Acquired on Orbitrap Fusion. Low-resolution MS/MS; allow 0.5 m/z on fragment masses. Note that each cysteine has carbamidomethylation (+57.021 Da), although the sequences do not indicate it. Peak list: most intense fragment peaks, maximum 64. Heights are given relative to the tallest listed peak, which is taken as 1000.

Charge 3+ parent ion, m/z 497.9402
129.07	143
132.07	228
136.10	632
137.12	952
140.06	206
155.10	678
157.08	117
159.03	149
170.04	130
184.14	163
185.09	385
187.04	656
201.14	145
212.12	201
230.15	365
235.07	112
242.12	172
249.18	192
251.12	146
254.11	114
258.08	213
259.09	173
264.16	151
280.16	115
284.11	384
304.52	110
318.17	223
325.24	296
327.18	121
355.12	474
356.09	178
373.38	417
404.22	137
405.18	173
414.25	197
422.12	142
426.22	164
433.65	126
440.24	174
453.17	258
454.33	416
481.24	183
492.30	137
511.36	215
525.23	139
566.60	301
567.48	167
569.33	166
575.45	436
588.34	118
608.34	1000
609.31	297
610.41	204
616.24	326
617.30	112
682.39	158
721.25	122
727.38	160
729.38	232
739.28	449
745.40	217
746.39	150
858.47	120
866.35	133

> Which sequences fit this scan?
QTIQYIHPADAVK[+8.0142]
Probability: 0.99

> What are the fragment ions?
136.10 is imm Y, 137.12 is y1-H2O, 155.10 is y1, 212.12 is b2-H2O, 230.15 is b2, 254.11 is y2, 325.24 is y3, 373.38 is y7++, 440.24 is y4, 511.36 is y5 or y9++, 575.45 is y10++, 608.34 is y6, 609.31 is y6 isotope, 682.39 is y12++, 729.38 is b6-H2O, 745.40 is y7, 858.47 is y8

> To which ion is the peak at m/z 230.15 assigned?
The ion at m/z 230.15 is b2, corresponding to the first 2 residues (QT), charge 1+.

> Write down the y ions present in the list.
y1, y2, y3, y4, y6, y7, y8, y10 and y12.